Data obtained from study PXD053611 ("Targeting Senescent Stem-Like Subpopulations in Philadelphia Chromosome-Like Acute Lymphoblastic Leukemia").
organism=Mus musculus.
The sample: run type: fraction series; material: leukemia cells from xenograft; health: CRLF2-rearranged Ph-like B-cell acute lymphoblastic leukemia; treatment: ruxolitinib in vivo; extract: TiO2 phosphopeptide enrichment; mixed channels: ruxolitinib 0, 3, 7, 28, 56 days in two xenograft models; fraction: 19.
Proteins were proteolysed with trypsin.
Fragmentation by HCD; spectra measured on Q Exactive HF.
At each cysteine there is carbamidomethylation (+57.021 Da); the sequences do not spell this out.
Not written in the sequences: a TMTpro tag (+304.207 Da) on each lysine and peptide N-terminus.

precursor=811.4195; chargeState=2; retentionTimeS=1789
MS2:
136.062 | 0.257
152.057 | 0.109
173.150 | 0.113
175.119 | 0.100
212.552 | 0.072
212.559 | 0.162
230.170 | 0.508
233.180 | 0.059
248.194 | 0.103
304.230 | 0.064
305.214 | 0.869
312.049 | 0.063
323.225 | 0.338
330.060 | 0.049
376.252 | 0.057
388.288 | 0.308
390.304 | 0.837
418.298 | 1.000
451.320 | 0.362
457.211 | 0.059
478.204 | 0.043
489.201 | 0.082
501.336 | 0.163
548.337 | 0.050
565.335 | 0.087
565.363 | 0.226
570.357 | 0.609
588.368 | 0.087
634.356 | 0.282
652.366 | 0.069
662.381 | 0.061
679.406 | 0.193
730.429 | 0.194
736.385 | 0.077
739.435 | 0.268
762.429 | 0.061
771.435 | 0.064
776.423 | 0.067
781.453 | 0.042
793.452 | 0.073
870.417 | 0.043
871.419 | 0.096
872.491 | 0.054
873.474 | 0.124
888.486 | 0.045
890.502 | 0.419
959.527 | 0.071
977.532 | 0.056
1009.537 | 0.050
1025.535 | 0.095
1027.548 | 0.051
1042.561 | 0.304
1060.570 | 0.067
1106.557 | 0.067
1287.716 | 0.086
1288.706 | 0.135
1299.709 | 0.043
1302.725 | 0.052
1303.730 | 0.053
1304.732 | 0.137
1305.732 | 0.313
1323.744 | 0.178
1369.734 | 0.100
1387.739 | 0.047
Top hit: IM(ox)S(ph)PNNNK [0.99]
Mods: oxidation on M2 and phosphorylation on S3
Theoretical neutral mass: 1620.8192 Da
Precursor mass error: +3.2 ppm
Matched intensity: 46%
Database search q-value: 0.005
What each peak is:
451.320  y1
565.363  y2
679.406  y3
793.452  y4
890.502  y5
418.298  b1
565.335  b2
548.337  y2-NH3
662.381  y3-NH3
776.423  y4-NH3
873.474  y5-NH3
959.527  y6-H3PO4
1106.557  y7-H3PO4
501.336  b2-CH4SO
634.356  b3-H3PO4
390.304  a1
762.429  prec-H3PO4 2+
305.214  intact tag